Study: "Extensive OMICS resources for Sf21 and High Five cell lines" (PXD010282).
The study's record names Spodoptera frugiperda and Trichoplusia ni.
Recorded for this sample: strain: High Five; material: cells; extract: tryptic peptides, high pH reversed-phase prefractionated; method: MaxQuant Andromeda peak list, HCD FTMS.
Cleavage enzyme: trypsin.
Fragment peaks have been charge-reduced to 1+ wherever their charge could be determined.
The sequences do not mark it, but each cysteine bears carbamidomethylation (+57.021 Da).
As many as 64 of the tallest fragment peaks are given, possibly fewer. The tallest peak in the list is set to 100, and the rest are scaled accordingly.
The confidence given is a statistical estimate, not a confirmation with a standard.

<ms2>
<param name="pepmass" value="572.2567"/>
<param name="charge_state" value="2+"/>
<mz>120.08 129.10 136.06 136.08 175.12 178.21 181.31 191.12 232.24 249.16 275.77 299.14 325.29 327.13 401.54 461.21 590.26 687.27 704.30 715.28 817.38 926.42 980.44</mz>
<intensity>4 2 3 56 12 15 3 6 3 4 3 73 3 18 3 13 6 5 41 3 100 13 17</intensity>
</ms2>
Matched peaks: 175.12: y1; 461.21: y4; 590.26: y5; 704.30: y6; 817.38: y7; 980.44: y8; 327.13: b2; 687.27: y6-NH3; 299.14: a2; 136.08: imm. Y
Top candidate: YYLNENGDR
Estimated confidence: firm, 99%
Also possible: none close
PTMs: none
Chemical formula: C49H70N14O18
Calculated monoisotopic mass: 1142.4993 Da
Backbone bonds with an ion: 6 of 8
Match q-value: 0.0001
Source protein: H/ACA ribonucleoprotein complex subunit 3 (LOC113498901, A0A7E5W2Q0)
Organism: Trichoplusia ni
Neutral mass: 1142.499 Da